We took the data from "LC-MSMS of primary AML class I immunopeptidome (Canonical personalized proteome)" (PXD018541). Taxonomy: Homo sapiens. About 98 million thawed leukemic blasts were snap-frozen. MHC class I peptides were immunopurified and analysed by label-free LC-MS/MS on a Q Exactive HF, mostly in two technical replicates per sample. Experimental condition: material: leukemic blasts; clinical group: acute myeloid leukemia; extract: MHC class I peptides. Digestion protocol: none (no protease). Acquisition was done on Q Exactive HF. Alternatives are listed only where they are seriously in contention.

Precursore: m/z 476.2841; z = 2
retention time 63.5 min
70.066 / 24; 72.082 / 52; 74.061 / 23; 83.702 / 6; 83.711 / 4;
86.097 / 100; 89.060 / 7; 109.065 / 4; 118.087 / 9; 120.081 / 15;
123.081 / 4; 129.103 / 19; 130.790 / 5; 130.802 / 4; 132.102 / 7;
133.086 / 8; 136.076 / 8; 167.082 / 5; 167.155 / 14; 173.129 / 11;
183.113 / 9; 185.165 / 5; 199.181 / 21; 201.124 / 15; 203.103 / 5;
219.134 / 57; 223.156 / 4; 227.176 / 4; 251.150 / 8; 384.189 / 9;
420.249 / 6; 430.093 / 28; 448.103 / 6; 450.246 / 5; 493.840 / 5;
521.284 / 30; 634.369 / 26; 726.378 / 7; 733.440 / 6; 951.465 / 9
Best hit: HLAQALVTV [secure, 99%]
Chemical formula: C43H74N12O12
Theoretical neutral mass: 950.5549 Da
Matched intensity: 57%
Order taken from the database: H1-L2, A3-Q4
Annotation: y1+ = 118.09; y2+ = 219.13; b2+ = 251.15; b4+ = 450.25; b5+ = 521.28; b6+ = 634.37; b7+ = 733.44; y2-H2O+ = 201.12; a2+ = 223.16; immonium V = 72.08; immonium T = 74.06; immonium L/I = 86.10